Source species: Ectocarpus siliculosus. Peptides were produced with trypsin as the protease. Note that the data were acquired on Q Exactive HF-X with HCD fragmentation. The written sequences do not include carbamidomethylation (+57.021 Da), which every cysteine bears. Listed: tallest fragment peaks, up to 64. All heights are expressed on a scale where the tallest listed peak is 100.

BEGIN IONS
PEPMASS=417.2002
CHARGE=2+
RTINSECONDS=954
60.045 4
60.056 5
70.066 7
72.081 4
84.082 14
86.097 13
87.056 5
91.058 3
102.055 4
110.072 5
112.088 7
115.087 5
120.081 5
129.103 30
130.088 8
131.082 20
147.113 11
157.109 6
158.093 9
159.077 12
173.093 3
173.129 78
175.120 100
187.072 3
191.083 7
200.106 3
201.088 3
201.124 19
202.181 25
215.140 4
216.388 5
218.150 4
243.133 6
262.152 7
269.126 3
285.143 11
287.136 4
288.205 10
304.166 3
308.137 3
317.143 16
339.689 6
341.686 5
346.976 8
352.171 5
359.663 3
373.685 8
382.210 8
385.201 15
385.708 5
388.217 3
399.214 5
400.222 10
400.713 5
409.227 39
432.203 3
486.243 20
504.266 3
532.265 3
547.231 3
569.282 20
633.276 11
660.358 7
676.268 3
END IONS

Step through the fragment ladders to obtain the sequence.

The precursor's neutral mass is 832.386 Da, given m/z 417.2002 and charge 2+.

y-ion series, C-terminus onward, starting at 19.018 (water plus a proton):
y1 175.120: +156.102 = R
y2 262.152: +87.032 = S
y3 399.214: +137.062 = H
y4 486.243: +87.029 = S
y5 633.276: +147.033 = M(+15.99)
The last y ion falls 200.12 short of MH+, which corresponds to a gap consistent with L/I + S, or T + V

These steps get as far as {200.12}M(ox)SHSR, leaving the gaps open.

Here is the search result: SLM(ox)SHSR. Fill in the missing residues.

The gap of 200.12 is SL, calculated 200.116.
The peptide's calculated mass is 832.386 Da.

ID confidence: 0.99
Peak assignments:
60.045  a1
86.097  imm(L/I)
110.072  imm(H)
112.088  imm(R-NH3)
157.109  y1-H2O
158.093  y1-NH3
173.129  a2
175.120  y1
201.124  b2
262.152  y2
285.143  y5-CH4SO++
308.137  y5-H2O++
317.143  y5++
341.686  y6-CH4SO++
373.685  y6++
385.201  precursor-CH4SO++
399.214  y3
486.243  y4
569.282  y5-CH4SO
633.276  y5